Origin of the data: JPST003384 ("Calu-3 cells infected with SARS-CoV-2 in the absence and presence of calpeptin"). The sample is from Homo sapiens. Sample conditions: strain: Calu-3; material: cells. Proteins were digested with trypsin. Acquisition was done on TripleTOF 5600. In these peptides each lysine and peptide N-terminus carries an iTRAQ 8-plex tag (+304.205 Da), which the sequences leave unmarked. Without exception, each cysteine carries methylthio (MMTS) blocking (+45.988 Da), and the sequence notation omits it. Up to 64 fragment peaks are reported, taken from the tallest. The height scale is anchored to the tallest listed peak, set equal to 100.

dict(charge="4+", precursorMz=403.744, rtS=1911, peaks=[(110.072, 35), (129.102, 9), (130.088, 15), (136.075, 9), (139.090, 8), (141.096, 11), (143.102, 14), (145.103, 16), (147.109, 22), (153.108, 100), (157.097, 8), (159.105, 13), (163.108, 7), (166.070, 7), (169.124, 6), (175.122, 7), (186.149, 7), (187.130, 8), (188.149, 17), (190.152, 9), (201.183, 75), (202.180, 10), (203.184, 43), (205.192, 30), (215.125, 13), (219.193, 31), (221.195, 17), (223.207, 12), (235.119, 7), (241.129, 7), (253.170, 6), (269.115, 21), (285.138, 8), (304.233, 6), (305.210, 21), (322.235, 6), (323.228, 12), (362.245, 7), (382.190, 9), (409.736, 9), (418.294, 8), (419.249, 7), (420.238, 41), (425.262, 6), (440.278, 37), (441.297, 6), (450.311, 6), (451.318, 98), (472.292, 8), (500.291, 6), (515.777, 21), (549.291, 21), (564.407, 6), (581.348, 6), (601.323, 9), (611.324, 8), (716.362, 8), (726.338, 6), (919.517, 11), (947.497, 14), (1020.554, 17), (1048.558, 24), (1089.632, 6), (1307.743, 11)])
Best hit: DELRETLK
How sure: confident, 99%
Modified residues: only the fixed ones
Monoisotopic mass: 1610.9453 Da
Protein: Alanine--tRNA ligase, cytoplasmic (AARS1, P49588)
Position in protein: 813-820
Peak assignments:
* 451.318 = y1 +K
* 564.407 = y2 +L
* 420.238 = b1 +D
* 549.291 = b2 +E
* 409.736 = b4^2+ +LR
* 947.497 = b5 +E
* 1048.558 = b6 +T
* 515.777 = b6-H2O^2+
* 919.517 = a5
* 305.210 = intact tag